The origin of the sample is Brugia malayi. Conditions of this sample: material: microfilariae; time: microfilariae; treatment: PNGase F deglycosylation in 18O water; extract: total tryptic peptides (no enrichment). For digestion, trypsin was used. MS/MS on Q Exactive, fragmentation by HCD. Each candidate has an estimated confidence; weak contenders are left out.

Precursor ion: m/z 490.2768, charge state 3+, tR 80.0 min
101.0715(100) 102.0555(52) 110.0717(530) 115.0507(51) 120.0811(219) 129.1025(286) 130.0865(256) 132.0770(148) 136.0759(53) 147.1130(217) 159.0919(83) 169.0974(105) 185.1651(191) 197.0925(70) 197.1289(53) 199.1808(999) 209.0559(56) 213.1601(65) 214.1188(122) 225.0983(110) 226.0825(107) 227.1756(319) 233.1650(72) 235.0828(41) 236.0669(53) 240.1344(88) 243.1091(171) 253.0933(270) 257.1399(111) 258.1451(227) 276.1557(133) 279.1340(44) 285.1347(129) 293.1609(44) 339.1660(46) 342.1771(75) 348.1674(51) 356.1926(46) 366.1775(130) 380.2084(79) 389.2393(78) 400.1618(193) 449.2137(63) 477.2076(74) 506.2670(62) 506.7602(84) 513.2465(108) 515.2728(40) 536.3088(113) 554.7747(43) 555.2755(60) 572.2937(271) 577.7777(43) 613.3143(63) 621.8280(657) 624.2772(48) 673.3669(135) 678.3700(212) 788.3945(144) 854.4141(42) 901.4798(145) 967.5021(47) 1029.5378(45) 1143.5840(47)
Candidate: LLVNQLDHFIEK (0.99)
Modifications: none
Monoisotopic mass: 1467.8086 Da
Precursor mass error: +0.0 ppm
Share of listed intensity explained: 81%
Backbone bonds with an ion: 11 of 11
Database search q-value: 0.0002
Order not shown by the fragments: none
Fragment annotation:
101.0715(100)(imm Q) 102.0555(52)(imm E) 110.0717(530)(imm H) 115.0507(51)(none) 120.0811(219)(imm F) 129.1025(286)(y1-H2O) 130.0865(256)(y1-NH3) 132.0770(148)(none) 136.0759(53)(none) 147.1130(217)(y1) 159.0919(83)(none) 169.0974(105)(none) 185.1651(191)(internal LV-CO) 197.0925(70)(none) 197.1289(53)(none) 199.1808(999)(a2) 209.0559(56)(none) 213.1601(65)(internal LV) 214.1188(122)(internal VN) 225.0983(110)(internal DH-CO) 226.0825(107)(none) 227.1756(319)(b2) 233.1650(72)(none) 235.0828(41)(none) 236.0669(53)(none) 240.1344(88)(none) 243.1091(171)(internal NQ) 253.0933(270)(internal DH) 257.1399(111)(internal HF-CO) 258.1451(227)(y2-H2O) 276.1557(133)(y2) 279.1340(44)(none) 285.1347(129)(internal HF) 293.1609(44)(none) 339.1660(46)(none) 342.1771(75)(internal VNQ) 348.1674(51)(none) 356.1926(46)(internal NQL) 366.1775(130)(internal LDH) 380.2084(79)(none) 389.2393(78)(y3) 400.1618(193)(internal DHF) 449.2137(63)(none) 477.2076(74)(none) 506.2670(62)(y8-H2O 2+) 506.7602(84)(y8-NH3 2+) 513.2465(108)(internal LDHF) 515.2728(40)(y8 2+) 536.3088(113)(y4) 554.7747(43)(none) 555.2755(60)(none) 572.2937(271)(y9 2+) 577.7777(43)(none) 613.3143(63)(y10-NH3 2+) 621.8280(657)(y10 2+) 624.2772(48)(none) 673.3669(135)(y5) 678.3700(212)(y11 2+) 788.3945(144)(y6) 854.4141(42)(none) 901.4798(145)(y7) 967.5021(47)(none) 1029.5378(45)(y8) 1143.5840(47)(y9)